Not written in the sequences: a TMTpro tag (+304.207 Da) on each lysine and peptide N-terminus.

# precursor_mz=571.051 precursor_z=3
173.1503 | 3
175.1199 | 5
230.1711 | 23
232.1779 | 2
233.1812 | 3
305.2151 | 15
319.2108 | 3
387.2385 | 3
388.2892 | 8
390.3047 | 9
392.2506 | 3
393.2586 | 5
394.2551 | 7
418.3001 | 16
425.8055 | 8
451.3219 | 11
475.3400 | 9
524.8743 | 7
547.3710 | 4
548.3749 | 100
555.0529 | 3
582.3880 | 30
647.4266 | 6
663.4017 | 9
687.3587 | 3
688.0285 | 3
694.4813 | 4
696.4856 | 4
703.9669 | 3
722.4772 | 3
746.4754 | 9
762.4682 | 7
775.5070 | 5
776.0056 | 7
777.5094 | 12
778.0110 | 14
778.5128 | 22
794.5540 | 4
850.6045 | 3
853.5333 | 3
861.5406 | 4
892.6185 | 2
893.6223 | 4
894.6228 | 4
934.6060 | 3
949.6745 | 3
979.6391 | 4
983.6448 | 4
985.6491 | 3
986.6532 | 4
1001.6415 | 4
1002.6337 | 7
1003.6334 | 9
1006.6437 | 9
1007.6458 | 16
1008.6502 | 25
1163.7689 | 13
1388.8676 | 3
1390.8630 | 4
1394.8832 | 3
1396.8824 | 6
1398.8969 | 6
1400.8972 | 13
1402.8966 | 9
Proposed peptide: IKVVDPK
Reliability: confident
Other contenders: -
Mods: only the fixed ones; Formula: C61[13C]21H142N12[15N]6O19; Monoisotopic mass: 1710.1225 Da; Organism: Mus musculus; Order not fixed by the main ion series: none
Annotated peaks: intact tag 305.2151; a1 390.3047; b1 418.3001; b2^2+ 425.8055; y1 451.3219; b3^2+ 475.3400; b4^2+ 524.8743; y2 548.3749; b5^2+ 582.3880; y6^2+ 647.4266; y3 663.4017; int. KVVD 746.4754; y4 762.4682; b2 850.6045; y5 861.5406; b3 949.6745; b5 1163.7689

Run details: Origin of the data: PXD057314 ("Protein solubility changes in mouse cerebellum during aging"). Species of origin: Mus musculus. Sample conditions: run type: fraction series; material: cerebellum; fraction: 30. Digestion of the proteins employed trypsin. Recorded with HCD fragmentation (instrument: Orbitrap Exploris 480).